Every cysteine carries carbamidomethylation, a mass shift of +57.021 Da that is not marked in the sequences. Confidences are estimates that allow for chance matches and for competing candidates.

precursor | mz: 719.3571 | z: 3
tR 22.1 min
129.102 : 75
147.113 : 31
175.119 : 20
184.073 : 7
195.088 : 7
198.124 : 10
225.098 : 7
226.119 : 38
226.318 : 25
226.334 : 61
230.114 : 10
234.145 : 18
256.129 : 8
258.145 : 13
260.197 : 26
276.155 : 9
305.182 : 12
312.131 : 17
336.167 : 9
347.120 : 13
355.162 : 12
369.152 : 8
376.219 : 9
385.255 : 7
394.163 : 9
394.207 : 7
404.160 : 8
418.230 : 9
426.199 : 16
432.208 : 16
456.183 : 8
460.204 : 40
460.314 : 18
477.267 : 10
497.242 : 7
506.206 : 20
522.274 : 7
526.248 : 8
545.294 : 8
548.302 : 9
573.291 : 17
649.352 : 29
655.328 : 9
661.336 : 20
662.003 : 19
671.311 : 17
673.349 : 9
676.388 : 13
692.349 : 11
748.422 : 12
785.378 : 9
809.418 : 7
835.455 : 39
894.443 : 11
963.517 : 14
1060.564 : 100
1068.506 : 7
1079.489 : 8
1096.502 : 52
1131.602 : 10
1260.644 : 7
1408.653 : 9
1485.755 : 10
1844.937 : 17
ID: SSHGSSKPQEAPQSVTATAASK 0.99
PTMs: none; Cleavages seen: 18 of 21; Source protein: Neurobeachin (Nbea, A0A8I6AP41); Protein positions: 1486-1507; Organism: Rattus norvegicus; Observed mass: 2155.049 Da; Order not shown by the fragments: S6-K7, P8-Q9
Peak assignments: {"y1": 147.113, "y2": 234.145, "y3": 305.182, "y4": 376.219, "y5": 477.267, "y6": 548.302, "y7": 649.352, "y8": 748.422, "y9": 835.455, "y9++": 418.230, "y10": 963.517, "y11": 1060.564, "y12": 1131.602, "y13": 1260.644, "y15": 1485.755, "y19": 1844.937, "y20+++": 661.336, "b3": 312.131, "b4": 369.152, "b5": 456.183, "b7": 671.311, "b11": 1096.502, "b14": 1408.653, "y1-H2O": 129.102, "y11-NH3++": 522.274, "a11": 1068.506, "internal-HG": 195.088, "internal-PQ-CO": 198.124, "internal-SH": 225.098, "internal-PQ": 226.119, "internal-AAS": 230.114, "internal-PQE": 355.162, "internal-PQEA": 426.199}

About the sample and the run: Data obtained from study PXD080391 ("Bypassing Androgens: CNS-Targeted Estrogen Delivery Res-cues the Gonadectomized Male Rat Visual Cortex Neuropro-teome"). Derived from Rattus norvegicus. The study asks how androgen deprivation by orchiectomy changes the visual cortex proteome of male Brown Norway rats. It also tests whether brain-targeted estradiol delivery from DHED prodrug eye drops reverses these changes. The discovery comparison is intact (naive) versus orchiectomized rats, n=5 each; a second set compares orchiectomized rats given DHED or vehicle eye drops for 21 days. Sample conditions: strain: Brown Norway; material: visual cortex; treatment: orchiectomy. The proteins underwent trypsin digestion. Data acquired on Orbitrap Exploris 480.